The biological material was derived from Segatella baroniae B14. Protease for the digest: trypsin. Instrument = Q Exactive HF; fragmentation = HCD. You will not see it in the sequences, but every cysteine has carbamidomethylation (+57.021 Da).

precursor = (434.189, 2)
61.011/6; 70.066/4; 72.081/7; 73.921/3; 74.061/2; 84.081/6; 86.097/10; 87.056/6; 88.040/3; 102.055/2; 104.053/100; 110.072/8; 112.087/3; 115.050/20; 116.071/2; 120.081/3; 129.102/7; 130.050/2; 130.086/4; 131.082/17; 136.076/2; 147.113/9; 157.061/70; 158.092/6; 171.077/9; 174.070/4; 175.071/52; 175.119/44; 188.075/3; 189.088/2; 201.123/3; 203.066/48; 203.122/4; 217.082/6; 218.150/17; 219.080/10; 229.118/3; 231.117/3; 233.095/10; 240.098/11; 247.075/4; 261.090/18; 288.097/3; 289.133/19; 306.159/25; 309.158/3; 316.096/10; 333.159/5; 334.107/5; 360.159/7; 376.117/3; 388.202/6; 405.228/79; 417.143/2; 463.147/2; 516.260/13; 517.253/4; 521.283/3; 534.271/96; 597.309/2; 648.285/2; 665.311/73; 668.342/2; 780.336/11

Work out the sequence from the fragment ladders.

Precursor record: m/z 434.189 | charge 2+ | neutral mass 866.363 Da.

Reading the y ions from the C-terminus, with water plus a proton (19.018) as the start:
y1 175.119: +156.101 = R
y2 306.159: +131.040 = M
y3 405.228: +99.069 = V
y4 534.271: +129.043 = E
y5 665.311: +131.040 = M
y6 780.336: +115.025 = D
MH+ minus the last y ion: 87.03 = S

b ladder from the N-terminus, baseline proton = 1.007:
b2 203.066: +202.059 = possibly A + M, or D + S
b3 334.107: +131.041 = M
b4 463.147: +129.040 = E
The gap from the last b ion to the whole peptide (MH+, less water) is 386.21, which corresponds to a stretch of undetermined residues

Peptide matched to the spectrum: SDMEVMR, computed mass 866.363 Da.

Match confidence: high
What each peak is: 104.053: imm(M), 534.271: y4, 405.228: y3, 665.311: y5, 175.071: a2, 203.066: b2, 175.119: y1, 306.159: y2, 289.133: y2-NH3, 261.090: int(ME), 516.260: y4-H2O, 780.336: y6, 219.080: int(DM-CO), 233.095: int(ME-CO), 316.096: b3-H2O, 360.159: int(MEV), 72.081: imm(V), 158.092: y1-NH3, 388.202: y3-NH3, 334.107: b3, 333.159: y5++, 247.075: int(DM), 203.122: int(VM-CO), 229.118: int(EV), 231.117: int(VM), 88.040: imm(D), 376.117: int(DME), 112.087: imm(R-NH3), 201.123: int(EV-CO), 102.055: imm(E), 463.147: b4, 648.285: y5-NH3